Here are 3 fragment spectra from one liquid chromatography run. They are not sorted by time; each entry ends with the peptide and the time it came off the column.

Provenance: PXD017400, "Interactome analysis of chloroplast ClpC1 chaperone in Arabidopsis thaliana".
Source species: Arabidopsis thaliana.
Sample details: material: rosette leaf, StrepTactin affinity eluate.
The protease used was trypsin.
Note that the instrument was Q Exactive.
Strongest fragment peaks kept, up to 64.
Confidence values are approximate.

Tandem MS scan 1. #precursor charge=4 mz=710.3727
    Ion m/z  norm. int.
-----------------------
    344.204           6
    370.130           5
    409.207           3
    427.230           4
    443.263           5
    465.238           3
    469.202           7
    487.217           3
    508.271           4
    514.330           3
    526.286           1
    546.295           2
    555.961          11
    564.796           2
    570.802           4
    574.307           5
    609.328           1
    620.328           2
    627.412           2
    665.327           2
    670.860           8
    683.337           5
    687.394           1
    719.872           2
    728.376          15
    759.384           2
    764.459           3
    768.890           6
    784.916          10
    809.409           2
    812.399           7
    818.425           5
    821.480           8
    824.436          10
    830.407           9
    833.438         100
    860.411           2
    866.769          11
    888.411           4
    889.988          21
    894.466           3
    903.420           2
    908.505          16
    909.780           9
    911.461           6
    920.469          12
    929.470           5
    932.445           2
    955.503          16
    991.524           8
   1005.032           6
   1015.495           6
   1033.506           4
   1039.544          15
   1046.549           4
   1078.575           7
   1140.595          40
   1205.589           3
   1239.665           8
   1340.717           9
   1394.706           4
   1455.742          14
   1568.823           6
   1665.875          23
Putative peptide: NDASVPVFVMLPLDTVTMSGHLNKPR (prob. 0.99)
Fragment assignments:
m/z 764.46: y_6
m/z 821.48: y_7
m/z 908.51: y_8
m/z 1039.54: y_9
m/z 1140.60: y_10
m/z 570.80: y_10^2+
m/z 1239.67: y_11
m/z 620.33: y_11^2+
m/z 1340.72: y_12
m/z 670.86: y_12^2+
m/z 1455.74: y_13
m/z 728.38: y_13^2+
m/z 1568.82: y_14
m/z 784.92: y_14^2+
m/z 1665.88: y_15
m/z 833.44: y_15^2+
m/z 555.96: y_15^3+
m/z 889.99: y_16^2+
m/z 955.50: y_17^2+
m/z 1005.03: y_18^2+
m/z 1078.58: y_19^2+
m/z 487.22: b_5
m/z 683.34: b_7
m/z 830.41: b_8
m/z 929.47: b_9
m/z 719.87: y_13-NH3^2+
m/z 824.44: y_15-H2O^2+
m/z 370.13: b_4-H2O
m/z 469.20: b_5-H2O
m/z 665.33: b_7-H2O
m/z 812.40: b_8-H2O
m/z 911.46: b_9-H2O
m/z 344.20: int(VML)
m/z 443.26: int(VPVF)
m/z 526.29: int(PLDTV)
m/z 574.31: int(PVFVM)
m/z 687.39: int(PVFVML)
tR = 41.3 min

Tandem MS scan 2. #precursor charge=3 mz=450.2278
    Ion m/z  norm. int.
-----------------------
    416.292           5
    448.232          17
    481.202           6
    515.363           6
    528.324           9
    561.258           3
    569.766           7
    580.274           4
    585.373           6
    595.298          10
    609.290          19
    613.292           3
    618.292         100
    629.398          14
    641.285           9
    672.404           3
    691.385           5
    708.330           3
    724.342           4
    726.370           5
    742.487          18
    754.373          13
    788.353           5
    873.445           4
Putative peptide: LPREEEFWSR (prob. 0.99)
Fragment assignments:
m/z 448.23: y_3
m/z 595.30: y_4
m/z 724.34: y_5
m/z 569.77: y_8^2+
m/z 618.29: y_9^2+
m/z 754.37: b_6
m/z 561.26: y_8-NH3^2+
m/z 609.29: y_9-H2O^2+
m/z 641.29: int(PREEE)
m/z 788.35: int(PREEEF)
tR = 26.5 min

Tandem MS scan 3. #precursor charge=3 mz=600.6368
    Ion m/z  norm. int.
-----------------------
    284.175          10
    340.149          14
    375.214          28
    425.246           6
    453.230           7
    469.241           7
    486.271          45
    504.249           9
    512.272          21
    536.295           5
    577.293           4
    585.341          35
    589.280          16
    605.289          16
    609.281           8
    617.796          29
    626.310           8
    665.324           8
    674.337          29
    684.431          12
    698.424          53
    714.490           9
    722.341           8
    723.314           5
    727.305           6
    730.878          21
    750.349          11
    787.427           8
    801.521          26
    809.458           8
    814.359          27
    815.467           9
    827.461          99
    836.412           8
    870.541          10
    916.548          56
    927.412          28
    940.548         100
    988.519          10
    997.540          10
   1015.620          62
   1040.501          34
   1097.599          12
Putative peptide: (-17.03)-QEVLLGHLDWNPMHK (prob. 0.99)
Fragment assignments:
m/z 284.18: y_2
m/z 512.27: y_4
m/z 626.31: y_5
m/z 927.41: y_7
m/z 1040.50: y_8
m/z 589.28: y_9^2+
m/z 617.80: y_10^2+
m/z 674.34: y_11^2+
m/z 730.88: y_12^2+
m/z 340.15: b_3
m/z 453.23: b_4
m/z 988.52: b_9
m/z 609.28: y_5-NH3
m/z 665.32: y_11-H2O^2+
m/z 836.41: y_14-NH3^2+
m/z 750.35: b_13-NH3^2+
Looks chimeric with: NFLELVPDVR, 2+, precursor 601.33. Ions: y_4 486.27, b_4 504.25, y_5 585.34, y_6 698.42, y_7 827.46, y_8 940.55
tR = 38.5 min